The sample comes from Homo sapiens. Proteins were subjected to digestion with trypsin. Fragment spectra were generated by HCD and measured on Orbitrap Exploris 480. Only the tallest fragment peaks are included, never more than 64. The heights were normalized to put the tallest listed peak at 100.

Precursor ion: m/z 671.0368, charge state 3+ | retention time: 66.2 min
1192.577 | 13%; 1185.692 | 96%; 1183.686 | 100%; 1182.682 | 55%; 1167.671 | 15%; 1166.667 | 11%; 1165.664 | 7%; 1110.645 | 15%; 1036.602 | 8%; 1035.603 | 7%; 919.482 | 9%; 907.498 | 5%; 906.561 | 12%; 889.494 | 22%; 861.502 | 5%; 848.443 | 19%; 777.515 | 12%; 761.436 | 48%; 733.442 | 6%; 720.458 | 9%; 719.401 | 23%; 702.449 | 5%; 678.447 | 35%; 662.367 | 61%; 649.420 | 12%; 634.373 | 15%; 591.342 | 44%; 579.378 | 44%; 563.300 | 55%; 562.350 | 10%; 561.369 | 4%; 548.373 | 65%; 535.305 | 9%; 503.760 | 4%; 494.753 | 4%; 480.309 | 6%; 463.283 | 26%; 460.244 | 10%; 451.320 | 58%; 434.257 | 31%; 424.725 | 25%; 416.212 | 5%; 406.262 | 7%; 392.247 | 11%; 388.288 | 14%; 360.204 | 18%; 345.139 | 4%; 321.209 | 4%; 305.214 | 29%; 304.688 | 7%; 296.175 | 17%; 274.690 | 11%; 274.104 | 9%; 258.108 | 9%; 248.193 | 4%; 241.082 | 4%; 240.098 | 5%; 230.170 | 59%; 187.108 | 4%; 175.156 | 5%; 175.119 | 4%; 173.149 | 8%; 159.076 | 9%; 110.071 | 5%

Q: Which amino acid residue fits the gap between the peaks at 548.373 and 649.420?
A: The difference is 101.047, which corresponds to threonine (T), residue mass 101.048.

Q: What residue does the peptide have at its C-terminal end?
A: Lysine (K)

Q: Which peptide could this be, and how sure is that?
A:
- [+304.2071]-SAQQEASADVATPK[+304.2071] (99%)

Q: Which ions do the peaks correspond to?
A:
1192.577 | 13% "b(9)"; 1185.692 | 96% "?"; 1183.686 | 100% "?"; 1182.682 | 55% "?"; 1167.671 | 15% "?"; 1166.667 | 11% "?"; 1165.664 | 7% "?"; 1110.645 | 15% "?"; 1036.602 | 8% "?"; 1035.603 | 7% "?"; 919.482 | 9% "b(6)"; 907.498 | 5% "?"; 906.561 | 12% "?"; 889.494 | 22% "?"; 861.502 | 5% "?"; 848.443 | 19% "b(5)"; 777.515 | 12% "?"; 761.436 | 48% "?"; 733.442 | 6% "?"; 720.458 | 9% "y(4)"; 719.401 | 23% "b(4)"; 702.449 | 5% "y(4)-18"; 678.447 | 35% "?"; 662.367 | 61% "?"; 649.420 | 12% "y(3)"; 634.373 | 15% "?"; 591.342 | 44% "b(3)"; 579.378 | 44% "?"; 563.300 | 55% "?"; 562.350 | 10% "?"; 561.369 | 4% "?"; 548.373 | 65% "y(2)"; 535.305 | 9% "?"; 503.760 | 4% "?"; 494.753 | 4% "?"; 480.309 | 6% "?"; 463.283 | 26% "b(2)"; 460.244 | 10% "?"; 451.320 | 58% "y(1)"; 434.257 | 31% "?"; 424.725 | 25% "?"; 416.212 | 5% "?"; 406.262 | 7% "?"; 392.247 | 11% "b(1)"; 388.288 | 14% "?"; 360.204 | 18% "?"; 345.139 | 4% "int. ASAD"; 321.209 | 4% "?"; 305.214 | 29% "whole tag"; 304.688 | 7% "?"; 296.175 | 17% "?"; 274.690 | 11% "y(2)^2"; 274.104 | 9% "int. SAD"; 258.108 | 9% "?"; 248.193 | 4% "?"; 241.082 | 4% "?"; 240.098 | 5% "?"; 230.170 | 59% "?"; 187.108 | 4% "?"; 175.156 | 5% "?"; 175.119 | 4% "?"; 173.149 | 8% "?"; 159.076 | 9% "?"; 110.071 | 5% "?"

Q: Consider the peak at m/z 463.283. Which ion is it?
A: m/z 463.283, ion b(2), the first 2 residues (SA), charge 1+.

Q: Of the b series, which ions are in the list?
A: b1, b2, b3, b4, b5, b6 and b9.

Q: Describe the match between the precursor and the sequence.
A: Since the calculated m/z is 671.0366, the error works out to +0.3 ppm.

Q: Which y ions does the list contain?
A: y1, y2, y3 and y4.